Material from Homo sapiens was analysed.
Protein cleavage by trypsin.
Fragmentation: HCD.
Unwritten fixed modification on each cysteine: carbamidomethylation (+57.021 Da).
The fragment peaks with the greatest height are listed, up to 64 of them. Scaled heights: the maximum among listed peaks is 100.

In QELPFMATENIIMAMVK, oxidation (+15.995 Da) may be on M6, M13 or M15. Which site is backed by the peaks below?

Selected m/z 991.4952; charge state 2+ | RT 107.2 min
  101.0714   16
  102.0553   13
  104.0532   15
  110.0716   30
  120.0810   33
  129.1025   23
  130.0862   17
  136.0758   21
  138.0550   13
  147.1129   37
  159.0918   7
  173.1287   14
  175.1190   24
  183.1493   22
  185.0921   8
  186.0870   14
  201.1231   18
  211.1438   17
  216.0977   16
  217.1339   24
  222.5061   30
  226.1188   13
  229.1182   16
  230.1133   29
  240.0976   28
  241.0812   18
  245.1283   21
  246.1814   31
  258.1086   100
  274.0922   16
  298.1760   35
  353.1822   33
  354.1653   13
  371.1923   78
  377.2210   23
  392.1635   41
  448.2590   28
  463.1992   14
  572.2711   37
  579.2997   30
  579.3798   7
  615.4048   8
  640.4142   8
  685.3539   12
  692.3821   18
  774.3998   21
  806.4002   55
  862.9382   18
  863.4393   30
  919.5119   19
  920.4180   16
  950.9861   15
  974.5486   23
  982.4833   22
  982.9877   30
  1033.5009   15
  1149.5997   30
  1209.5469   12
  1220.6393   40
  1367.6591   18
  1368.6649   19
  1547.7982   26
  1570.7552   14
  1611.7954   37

Compatible with y5 at 579.2997, y10 at 1149.5997 and y11 at 1220.6393: M6. Not compatible: M13. Checked against y5 at 579.2997, y10 at 1149.5997 and y11 at 1220.6393: M6 fits, no fit for M15. Answer: M6 (QELPFM(ox)ATENIIMAMVK).

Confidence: very strong, 99%
Annotated peaks:
- b2, 258.1086
- b3, 371.1923
- y14++, 806.4002
- int PFM(ox), 392.1635
- y11, 1220.6393
- y1, 147.1129
- y14, 1611.7954
- b3-H2O, 353.1822
- immonium F, 120.0810
- y2, 246.1814
- y15++ 13C, 863.4393
- parent-NH3++, 982.9877
- y5, 579.2997
- y10, 1149.5997
- a2, 230.1133
- b2-H2O, 240.0976
- y4, 448.2590
- y14-CH4SO, 1547.7982
- int PF-CO, 217.1339
- y1-H2O, 129.1025
- y3, 377.2210
- int LP-CO, 183.1493
- parent-H2O++, 982.4833
- y14-CH4SO++, 774.3998
- int PF, 245.1283
- y8, 919.5119
- b2-NH3, 241.0812
- y15++, 862.9382
- y6, 692.3821
- int LP, 211.1438
- y1-NH3, 130.0862
- a1, 101.0714
- immonium M, 104.0532
- int PFM(ox)A, 463.1992
- b3-NH3, 354.1653
- immonium E, 102.0553